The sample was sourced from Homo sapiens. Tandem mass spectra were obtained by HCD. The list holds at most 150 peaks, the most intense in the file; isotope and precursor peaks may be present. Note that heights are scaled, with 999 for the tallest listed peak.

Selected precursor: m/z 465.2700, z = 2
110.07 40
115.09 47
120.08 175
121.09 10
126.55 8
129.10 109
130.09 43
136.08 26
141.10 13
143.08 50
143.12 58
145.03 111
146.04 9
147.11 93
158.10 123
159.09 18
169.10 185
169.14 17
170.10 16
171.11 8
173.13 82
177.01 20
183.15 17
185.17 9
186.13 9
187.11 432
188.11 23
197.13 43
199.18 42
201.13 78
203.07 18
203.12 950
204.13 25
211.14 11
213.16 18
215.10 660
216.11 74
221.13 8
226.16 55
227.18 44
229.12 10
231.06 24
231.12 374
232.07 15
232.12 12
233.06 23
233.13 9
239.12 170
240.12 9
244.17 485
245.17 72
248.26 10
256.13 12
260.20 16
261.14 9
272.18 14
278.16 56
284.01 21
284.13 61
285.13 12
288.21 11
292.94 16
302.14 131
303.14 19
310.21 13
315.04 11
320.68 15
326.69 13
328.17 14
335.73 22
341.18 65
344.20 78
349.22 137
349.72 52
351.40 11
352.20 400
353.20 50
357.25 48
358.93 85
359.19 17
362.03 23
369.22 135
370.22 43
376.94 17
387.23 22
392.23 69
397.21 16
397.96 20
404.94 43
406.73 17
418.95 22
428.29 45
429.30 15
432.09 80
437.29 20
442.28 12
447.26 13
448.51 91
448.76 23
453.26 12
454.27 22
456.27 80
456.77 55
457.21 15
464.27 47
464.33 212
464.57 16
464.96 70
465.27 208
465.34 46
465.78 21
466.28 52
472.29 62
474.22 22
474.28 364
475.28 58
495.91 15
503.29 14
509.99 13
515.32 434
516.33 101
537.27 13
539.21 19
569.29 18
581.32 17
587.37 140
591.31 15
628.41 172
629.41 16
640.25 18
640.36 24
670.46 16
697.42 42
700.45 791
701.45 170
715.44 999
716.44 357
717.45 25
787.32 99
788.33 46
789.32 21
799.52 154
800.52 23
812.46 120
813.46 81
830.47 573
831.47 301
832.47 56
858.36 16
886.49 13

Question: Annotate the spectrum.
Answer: y1 at 147.11, y2 at 244.17, y3 at 357.25, y4 at 428.29, y5 at 515.32, y6 at 628.41, y7 at 715.44, y8 at 830.47, b2 at 215.10, b3 at 302.14, y1-H2O at 129.10, y1-NH3 at 130.09, y2-H2O at 226.16, y7-H2O++ at 349.22, y8-H2O at 812.46, y8-H2O++ at 406.73, b3-H2O at 284.13, b4-H2O at 397.21, a2 at 187.11, p-H2O++ at 456.27, p++ at 465.27, int SL-CO at 173.13, int LP-CO at 183.15, int SL at 201.13, int DS at 203.07, int LP at 211.14, int SLSA at 359.19, int SALP at 369.22, a2 isotope at 188.11, b2 isotope at 216.11, y2 isotope at 245.17, b3-H2O isotope at 285.13, b3 isotope at 303.14, y7-H2O++ isotope at 349.72, int SALP isotope at 370.22, y4 isotope at 429.30, p-H2O++ isotope at 456.77, y5 isotope at 516.33, y6 isotope at 629.41, y7 isotope at 716.44, y7 2nd isotope at 717.45, y8-H2O isotope at 813.46, y8 isotope at 831.47, y8 2nd isotope at 832.47

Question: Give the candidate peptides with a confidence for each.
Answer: VDSLSALPK, probability 99%

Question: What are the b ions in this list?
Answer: b2 and b3.

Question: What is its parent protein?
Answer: Nuclear RNA export factor 2 (NXF2, Q9GZY0), residues 468 to 476 (shared; other genes: 1).